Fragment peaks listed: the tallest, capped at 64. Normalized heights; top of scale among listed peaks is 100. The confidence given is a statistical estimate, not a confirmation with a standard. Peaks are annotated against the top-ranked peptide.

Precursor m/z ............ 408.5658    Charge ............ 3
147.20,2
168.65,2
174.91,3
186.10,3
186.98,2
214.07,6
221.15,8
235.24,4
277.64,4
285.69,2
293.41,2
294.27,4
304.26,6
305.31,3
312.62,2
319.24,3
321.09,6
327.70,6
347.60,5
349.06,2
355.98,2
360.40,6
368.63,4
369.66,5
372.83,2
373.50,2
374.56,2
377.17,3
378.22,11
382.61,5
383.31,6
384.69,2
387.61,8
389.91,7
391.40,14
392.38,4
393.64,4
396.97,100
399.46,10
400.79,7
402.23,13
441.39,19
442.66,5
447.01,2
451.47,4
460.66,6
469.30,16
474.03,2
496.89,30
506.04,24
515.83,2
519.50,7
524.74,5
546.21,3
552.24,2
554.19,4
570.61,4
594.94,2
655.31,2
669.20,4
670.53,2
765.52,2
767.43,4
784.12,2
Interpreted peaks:
* 441.39 = y4
* 304.26 = b2
* 496.89 = b8++
* 399.46 = b3-H2O
* 402.23 = p-H2O+++
Potential peptides: {"FRLHDLLPPD isolated at M+1": "40%"}
Measured neutral mass: 1222.676 Da (M+1 peak)

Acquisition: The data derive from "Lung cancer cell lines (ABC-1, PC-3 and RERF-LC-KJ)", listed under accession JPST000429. Organism of origin: Homo sapiens. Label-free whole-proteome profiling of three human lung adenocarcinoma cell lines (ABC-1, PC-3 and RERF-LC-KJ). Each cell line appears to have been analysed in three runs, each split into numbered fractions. Sample details: strain: ABC-1; material: cells; health: lung adenocarcinoma. enzyme=trypsin. Acquired on LTQ Orbitrap with CID. Fragment tolerance: 0.5 m/z.